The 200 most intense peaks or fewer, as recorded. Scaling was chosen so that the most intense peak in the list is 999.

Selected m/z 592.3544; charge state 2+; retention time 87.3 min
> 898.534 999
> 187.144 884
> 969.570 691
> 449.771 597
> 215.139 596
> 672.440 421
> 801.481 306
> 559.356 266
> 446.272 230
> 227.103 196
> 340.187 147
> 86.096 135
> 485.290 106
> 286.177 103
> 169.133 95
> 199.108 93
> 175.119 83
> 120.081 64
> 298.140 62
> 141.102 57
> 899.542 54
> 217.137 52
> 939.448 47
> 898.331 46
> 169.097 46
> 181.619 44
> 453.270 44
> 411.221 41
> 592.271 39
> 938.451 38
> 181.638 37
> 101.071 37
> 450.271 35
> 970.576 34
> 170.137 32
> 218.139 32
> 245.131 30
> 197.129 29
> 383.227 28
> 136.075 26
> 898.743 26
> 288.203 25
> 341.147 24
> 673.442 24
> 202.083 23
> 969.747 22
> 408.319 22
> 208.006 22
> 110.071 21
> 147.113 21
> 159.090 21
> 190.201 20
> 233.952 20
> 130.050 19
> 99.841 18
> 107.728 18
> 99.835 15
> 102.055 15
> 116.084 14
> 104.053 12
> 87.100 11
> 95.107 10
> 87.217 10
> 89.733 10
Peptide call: TIAPELISAIR
Confidence: almost certain
Modified residues: none | Molecular formula: C53H94N14O16 | Neutral mass: 1182.694 Da | Order not fixed by the main ion series: T1-I2, S8-A9
Peak labels:
898.534  y8
187.144  a2
969.570  y9
449.771  y8 2+
215.139  b2
672.440  y6
801.481  y7
559.356  y5
446.272  y4
227.103  internal PE
340.187  internal PEL
86.096  Imm-L/I
485.290  y9 2+
286.177  b3
199.108  internal PE-CO
175.119  y1
298.140  internal APE
141.102  internal AP-CO
899.542  y8 iso1
169.097  internal AP
453.270  internal PELI
411.221  internal IAPE
450.271  y8 2+ iso1
970.576  y9 iso1
197.129  b2-H2O
383.227  b4
288.203  y2
673.442  y6 iso1
102.055  Imm-E
87.100  Imm-L/I iso1

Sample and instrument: The sample was obtained from Arabidopsis thaliana. Recorded for this sample: genotype: DCS2 overexpression (YFP tag); treatment: immunoprecipitation bait DCS2 (YFP tag). Proteins were digested with trypsin. Measured on Orbitrap Fusion (HCD).